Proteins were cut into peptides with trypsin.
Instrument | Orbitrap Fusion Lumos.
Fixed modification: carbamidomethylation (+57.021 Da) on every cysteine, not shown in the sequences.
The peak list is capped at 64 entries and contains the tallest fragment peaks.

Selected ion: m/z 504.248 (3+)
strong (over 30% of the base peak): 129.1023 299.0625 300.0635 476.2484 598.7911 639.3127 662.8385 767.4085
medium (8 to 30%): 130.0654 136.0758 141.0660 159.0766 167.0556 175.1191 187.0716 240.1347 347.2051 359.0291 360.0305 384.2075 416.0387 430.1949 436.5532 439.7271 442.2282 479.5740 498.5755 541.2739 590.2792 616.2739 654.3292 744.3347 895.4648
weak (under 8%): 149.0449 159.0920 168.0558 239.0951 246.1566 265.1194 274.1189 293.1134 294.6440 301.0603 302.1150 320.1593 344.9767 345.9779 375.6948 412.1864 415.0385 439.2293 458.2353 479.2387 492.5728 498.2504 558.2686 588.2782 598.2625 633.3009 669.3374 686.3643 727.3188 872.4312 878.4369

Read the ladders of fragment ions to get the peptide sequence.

The precursor, m/z 504.248 with charge state 3+, has neutral mass 1509.722 Da.

y series (read from the C-terminus; start 19.018, water plus a proton):
y1 175.1191: +156.1013 = R
y2 246.1566: +71.0375 = A
y3 347.2051: +101.0485 = T
y4 476.2484: +129.0433 = E
y5 639.3127: +163.0643 = Y
y6 767.4085: +128.0958 = K
y7 895.4648: +128.0563 = Q
The gap from the last y ion to the whole peptide (MH+) is 615.26, which corresponds to an open gap

b ladder, starting at 1.007 for a proton, read from the N-terminus:
b? 187.0716: +186.0643 = a gap that fits W, or A + D, or E + G (order open)
b? 430.1949: +243.1233 = a gap that fits D + K, or R + S (order open)
b? 616.2739: +186.0790 = W
b? 744.3347: +128.0608 = Q
b? 872.4312: +128.0965 = K

Combined: <gap 186.0643><gap 243.1233>WQKYETAR. These steps give only the mass of each gap.

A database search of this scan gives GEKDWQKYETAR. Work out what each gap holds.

- GE: calculated 186.064, observed 186.0643
- KD: calculated 243.122, observed 243.1233
Peptide mass: 1509.721 Da (calculated).

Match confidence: 0.99
Fragment annotation: 175.12 = y1, 246.16 = y2, 347.21 = y3, 476.25 = y4, 639.31 = y5, 320.16 = y5 2+, 767.41 = y6, 384.21 = y6 2+, 895.46 = y7, 541.27 = y8 2+, 598.79 = y9 2+, 662.84 = y10 2+, 442.23 = y10 3+, 187.07 = b2, 430.19 = b4, 616.27 = b5, 744.33 = b6, 872.43 = b7, 633.30 = b10 2+, 458.24 = y4-H2O, 375.69 = y6-NH3 2+, 878.44 = y7-NH3, 439.23 = y7-H2O 2+, 439.73 = y7-NH3 2+, 590.28 = y9-NH3 2+, 654.33 = y10-NH3 2+, 412.19 = b4-H2O, 598.26 = b5-H2O, 159.08 = a2, 588.28 = a5, 498.25 = parent-H2O 3+, 498.58 = parent-NH3 3+, 265.12 = int YE-CO, 274.12 = int DW-CO, 293.11 = int YE, 302.12 = int DW, 558.27 = int KDWQ, 136.08 = immonium Y, 159.09 = immonium W